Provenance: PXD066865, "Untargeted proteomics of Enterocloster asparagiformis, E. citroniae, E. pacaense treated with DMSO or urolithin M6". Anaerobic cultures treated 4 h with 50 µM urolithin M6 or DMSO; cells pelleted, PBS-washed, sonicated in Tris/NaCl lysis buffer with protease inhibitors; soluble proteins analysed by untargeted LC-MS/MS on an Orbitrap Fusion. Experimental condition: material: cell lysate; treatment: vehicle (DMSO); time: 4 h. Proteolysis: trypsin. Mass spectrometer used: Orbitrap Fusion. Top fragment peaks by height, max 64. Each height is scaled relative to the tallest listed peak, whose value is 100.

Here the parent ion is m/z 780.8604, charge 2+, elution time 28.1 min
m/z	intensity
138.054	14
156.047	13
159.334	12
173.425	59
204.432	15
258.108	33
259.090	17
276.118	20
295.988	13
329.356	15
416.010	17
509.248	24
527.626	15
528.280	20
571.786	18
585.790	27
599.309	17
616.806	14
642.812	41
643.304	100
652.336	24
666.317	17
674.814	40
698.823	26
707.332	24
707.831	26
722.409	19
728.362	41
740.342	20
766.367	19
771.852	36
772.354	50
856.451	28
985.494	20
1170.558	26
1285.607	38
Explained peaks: 276.118 y2, 528.280 b4, 599.309 b5, 728.362 b6, 856.451 b7, 985.494 b8, 1170.558 b10, 585.790 b10^2+, 1285.607 b11, 643.304 b11^2+, 707.332 b12^2+, 258.108 y2-H2O, 259.090 y2-NH3, 698.823 b12-NH3^2+, 771.852 precursor-H2O^2+, 772.354 precursor-NH3^2+, 707.831 b12^2+ isotope
Likeliest peptide: LREEAEKENADQE
Certainty: 0.99
Modifications: none | Elemental formula: C62H101N19O28 | Monoisotopic mass: 1559.7063 Da | Mass error: -0.1 ppm | Share of listed intensity explained: 57% | From protein: 4-alpha-glucanotransferase (malQ, C0D831) | Organism: [Clostridium] asparagiforme | Measured neutral mass: 1559.706 Da